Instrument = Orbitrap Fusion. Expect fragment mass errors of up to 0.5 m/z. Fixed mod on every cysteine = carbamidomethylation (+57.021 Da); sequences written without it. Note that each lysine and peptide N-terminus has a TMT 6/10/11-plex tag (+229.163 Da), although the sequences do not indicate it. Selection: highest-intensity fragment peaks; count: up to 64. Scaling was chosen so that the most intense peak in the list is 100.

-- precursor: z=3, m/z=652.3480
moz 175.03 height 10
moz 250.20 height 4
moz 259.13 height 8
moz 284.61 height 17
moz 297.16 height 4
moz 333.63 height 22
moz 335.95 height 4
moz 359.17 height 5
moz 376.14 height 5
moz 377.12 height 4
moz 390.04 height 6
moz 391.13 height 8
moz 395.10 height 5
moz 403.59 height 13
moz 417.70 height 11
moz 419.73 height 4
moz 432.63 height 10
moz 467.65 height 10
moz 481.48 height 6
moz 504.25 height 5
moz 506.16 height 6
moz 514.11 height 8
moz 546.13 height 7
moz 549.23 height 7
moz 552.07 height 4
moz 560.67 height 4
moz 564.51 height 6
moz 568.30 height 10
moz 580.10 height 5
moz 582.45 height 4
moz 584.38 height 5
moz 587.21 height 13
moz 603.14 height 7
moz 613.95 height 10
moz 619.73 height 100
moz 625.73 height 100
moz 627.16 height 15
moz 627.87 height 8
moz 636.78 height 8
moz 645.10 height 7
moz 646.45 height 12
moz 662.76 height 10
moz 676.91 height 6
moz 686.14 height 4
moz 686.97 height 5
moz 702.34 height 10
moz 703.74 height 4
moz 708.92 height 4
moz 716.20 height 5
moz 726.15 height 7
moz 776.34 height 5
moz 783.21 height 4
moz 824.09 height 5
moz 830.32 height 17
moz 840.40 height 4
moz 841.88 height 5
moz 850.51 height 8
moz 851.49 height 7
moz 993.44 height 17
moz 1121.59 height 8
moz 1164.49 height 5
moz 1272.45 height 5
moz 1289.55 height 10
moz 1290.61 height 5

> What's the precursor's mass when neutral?
1954.022 Da [(m/z − 1.00728) × 3].

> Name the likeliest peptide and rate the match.
LRS(ph)PAQYQVVLSER
Conf.: very strong

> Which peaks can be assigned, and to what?
y1 at 175.03 | y3 at 391.13 | y4 at 504.25 | y5 at 603.14 | y6 at 702.34 | y7 at 830.32 | y8 at 993.44 | y9 at 1121.59 | y11 at 1289.55 | b2++ at 250.20 | b5++ at 417.70 | b8++ at 627.16 | b9++ at 676.91 | b3-H3PO4 at 568.30 | b3-H3PO4++ at 284.61 | b6-H3PO4++ at 432.63 | b7-H3PO4++ at 514.11 | b9-H3PO4++ at 627.87 | b13-H3PO4++ at 841.88 | b3++ or b4-H3PO4++ at 333.63 | y11-NH3++ or y11-H2O++ at 636.78 | precursor-H3PO4+++ at 619.73 | precursor-H2O+++ at 646.45 | y11 isotope at 1290.61

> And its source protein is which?
Nicotinate phosphoribosyltransferase (NAPRT, Q6XQN6), residues 511 to 524.

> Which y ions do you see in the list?
y1, y3, y4, y5, y6, y7, y8, y9 and y11.

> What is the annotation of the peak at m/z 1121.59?
The peak at m/z 1121.59 belongs to y9, i.e. the last 9 residues (QYQVVLSER), charge 1+.